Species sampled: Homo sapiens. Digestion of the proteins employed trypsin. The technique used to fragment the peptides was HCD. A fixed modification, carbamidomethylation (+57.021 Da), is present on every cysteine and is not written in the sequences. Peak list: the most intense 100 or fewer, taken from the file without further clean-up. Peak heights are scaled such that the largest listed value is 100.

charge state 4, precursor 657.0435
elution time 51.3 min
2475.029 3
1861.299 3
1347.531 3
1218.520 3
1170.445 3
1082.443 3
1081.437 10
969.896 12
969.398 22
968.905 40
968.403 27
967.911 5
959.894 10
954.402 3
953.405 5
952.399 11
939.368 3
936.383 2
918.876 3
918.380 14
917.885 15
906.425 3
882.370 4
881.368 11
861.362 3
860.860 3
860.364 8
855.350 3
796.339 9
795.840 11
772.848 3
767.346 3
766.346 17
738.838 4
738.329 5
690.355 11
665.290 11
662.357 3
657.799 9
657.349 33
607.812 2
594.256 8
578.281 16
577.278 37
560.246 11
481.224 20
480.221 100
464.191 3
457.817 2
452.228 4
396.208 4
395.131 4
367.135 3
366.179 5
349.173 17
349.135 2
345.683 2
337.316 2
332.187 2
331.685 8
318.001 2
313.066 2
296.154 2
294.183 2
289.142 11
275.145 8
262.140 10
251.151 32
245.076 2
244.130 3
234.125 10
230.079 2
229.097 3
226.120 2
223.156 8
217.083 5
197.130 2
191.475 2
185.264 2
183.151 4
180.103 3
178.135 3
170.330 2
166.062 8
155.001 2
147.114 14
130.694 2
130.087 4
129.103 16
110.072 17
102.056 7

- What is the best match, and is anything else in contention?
  LHDNPLTDEN[Deamidated]KEHEADTANMSDK
Probability correct: 99%

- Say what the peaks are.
  - imm(E), 102.06
- imm(H), 110.07
- y1-H2O, 129.10
- y1-NH3, 130.09
- y1, 147.11
- internal TD, 217.08
- a2, 223.16
- internal DN, 230.08
- y2-H2O, 244.13
- internal DE, 245.08
- b2, 251.15
- y2, 262.14
- b5(2+), 289.14
- b6(2+), 345.68
- y3, 349.17
- b3, 366.18
- internal HDN, 367.14
- b7(2+), 396.21
- a4, 452.23
- internal HDNP, 464.19
- b4, 480.22
- b4 M+1, 481.22
- b5-NH3, 560.25
- b5, 577.28
- b5 M+1, 578.28
- y5, 594.26
- y6, 665.29
- b6, 690.36
- y13(2+), 738.33
- y13(2+) M+1, 738.84
- y7, 766.35
- y7 M+1, 767.35
- b13(2+), 772.85
- y14(2+), 795.84
- y14(2+) M+1, 796.34
- y15(2+), 860.36
- y15(2+) M+1, 860.86
- y15(2+) M+2, 861.36
- y8, 881.37
- y8 M+1, 882.37
- b8, 906.43
- y16(2+), 917.89
- y16(2+) M+1, 918.38
- y16(2+) M+2, 918.88
- y9, 952.40
- y9 M+1, 953.41
- y9 M+2, 954.40
- y17-NH3(2+), 959.89
- y17(2+), 968.40
- y17(2+) M+1, 968.91
- y17(2+) M+2, 969.40
- y17(2+) M+3, 969.90
- y10, 1081.44
- y10 M+1, 1082.44
- y11, 1218.52
- y12, 1347.53

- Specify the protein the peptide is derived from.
  N-alpha-acetyltransferase 15, NatA auxiliary subunit (NAA15, Q9BXJ9), residues 568 to 590.

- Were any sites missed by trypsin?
  1 left uncut: after K11.